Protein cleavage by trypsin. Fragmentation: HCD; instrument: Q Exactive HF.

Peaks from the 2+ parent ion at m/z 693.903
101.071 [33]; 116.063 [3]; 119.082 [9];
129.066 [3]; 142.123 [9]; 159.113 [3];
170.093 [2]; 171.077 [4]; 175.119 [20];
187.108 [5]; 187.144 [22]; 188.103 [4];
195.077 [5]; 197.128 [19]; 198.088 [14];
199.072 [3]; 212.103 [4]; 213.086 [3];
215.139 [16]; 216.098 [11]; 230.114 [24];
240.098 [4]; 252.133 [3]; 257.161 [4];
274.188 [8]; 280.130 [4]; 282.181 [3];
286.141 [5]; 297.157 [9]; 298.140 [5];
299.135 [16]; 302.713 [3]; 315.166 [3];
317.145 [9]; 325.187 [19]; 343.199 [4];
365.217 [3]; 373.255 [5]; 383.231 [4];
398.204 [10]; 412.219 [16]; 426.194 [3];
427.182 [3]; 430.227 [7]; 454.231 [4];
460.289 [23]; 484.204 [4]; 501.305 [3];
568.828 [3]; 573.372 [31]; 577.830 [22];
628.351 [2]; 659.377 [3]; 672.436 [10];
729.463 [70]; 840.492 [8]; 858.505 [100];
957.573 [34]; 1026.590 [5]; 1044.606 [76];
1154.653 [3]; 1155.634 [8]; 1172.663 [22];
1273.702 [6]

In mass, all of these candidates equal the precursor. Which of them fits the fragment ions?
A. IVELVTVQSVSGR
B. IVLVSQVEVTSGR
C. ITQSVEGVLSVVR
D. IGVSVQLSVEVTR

(C)
b and y ions with a match: 2 for A, 2 for B, 15 for C and 2 for D.

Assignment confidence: 99%
Peak labels:
175.119,y1
274.188,y2
373.255,y3
460.289,y4
573.372,y5
672.436,y6
729.463,y7
858.505,y8
957.573,y9
1044.606,y10
1172.663,y11
1273.702,y12
215.139,b2
343.199,b3
430.227,b4
257.161,y2-17
840.492,y8-18
1026.590,y10-18
1154.653,y11-18
1155.634,y11-17
577.830,y11-18^2+
628.351,y12-18^2+
197.128,b2-18
325.187,b3-18
412.219,b4-18
187.144,a2
159.113,internal SV-28
187.108,internal SV
188.103,internal QS-28
198.088,internal QS-18
212.103,internal TQ-18
216.098,internal QS
230.114,internal TQ
286.141,internal VEG
297.157,internal QSV-18
299.135,internal TQS-18
315.166,internal QSV
317.145,internal TQS
101.071,Imm-Q